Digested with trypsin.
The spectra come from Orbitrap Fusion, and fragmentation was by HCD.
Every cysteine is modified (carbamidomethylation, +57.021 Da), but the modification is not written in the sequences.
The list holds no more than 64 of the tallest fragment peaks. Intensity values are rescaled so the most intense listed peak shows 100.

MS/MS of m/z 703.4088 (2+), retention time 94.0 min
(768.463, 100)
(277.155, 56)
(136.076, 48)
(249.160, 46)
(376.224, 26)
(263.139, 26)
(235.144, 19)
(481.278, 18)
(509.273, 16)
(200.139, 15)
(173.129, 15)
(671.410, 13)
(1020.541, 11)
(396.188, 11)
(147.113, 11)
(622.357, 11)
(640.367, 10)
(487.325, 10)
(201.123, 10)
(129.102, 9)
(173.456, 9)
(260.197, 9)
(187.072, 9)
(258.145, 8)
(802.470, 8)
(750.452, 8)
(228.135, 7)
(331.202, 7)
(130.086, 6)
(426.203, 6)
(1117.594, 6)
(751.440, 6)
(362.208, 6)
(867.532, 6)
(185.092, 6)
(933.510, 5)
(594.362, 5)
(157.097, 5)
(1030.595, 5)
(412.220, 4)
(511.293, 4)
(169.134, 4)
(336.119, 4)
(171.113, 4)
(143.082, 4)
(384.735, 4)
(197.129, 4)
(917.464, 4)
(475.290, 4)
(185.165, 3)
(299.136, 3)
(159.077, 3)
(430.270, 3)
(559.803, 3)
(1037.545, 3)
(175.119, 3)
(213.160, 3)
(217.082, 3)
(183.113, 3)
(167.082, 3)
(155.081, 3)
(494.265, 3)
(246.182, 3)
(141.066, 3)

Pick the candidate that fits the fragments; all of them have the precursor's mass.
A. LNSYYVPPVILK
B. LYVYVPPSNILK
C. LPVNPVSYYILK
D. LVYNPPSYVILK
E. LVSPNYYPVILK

B, peptide LYVYVPPSNILK. Number of matched b and y ions: 3 for A, 10 for B, 2 for C, 5 for D and 4 for E.

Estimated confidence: firm, 99%
Annotation:
m/z 129.102: y1-H2O
m/z 130.086: y1-NH3
m/z 136.076: immonium Y
m/z 147.113: y1
m/z 157.097: PS-CO internal
m/z 167.082: PS-H2O internal
m/z 169.134: VP-CO internal
m/z 185.092: PS internal
m/z 197.129: VP internal
m/z 200.139: NI-CO internal
m/z 228.135: NI internal
m/z 235.144: YV-CO internal
m/z 249.160: a2
m/z 260.197: y2
m/z 263.139: YV internal
m/z 277.155: b2
m/z 299.136: PSN internal
m/z 362.208: VYV internal
m/z 376.224: b3
m/z 384.735: y7^2
m/z 396.188: PPSN internal
m/z 412.220: PSNI internal
m/z 426.203: YVY internal
m/z 487.325: y4
m/z 509.273: PPSNI internal
m/z 622.357: PPSNIL internal
m/z 671.410: y6
m/z 750.452: y7-H2O
m/z 751.440: y7-NH3
m/z 768.463: y7
m/z 867.532: y8
m/z 1030.595: y9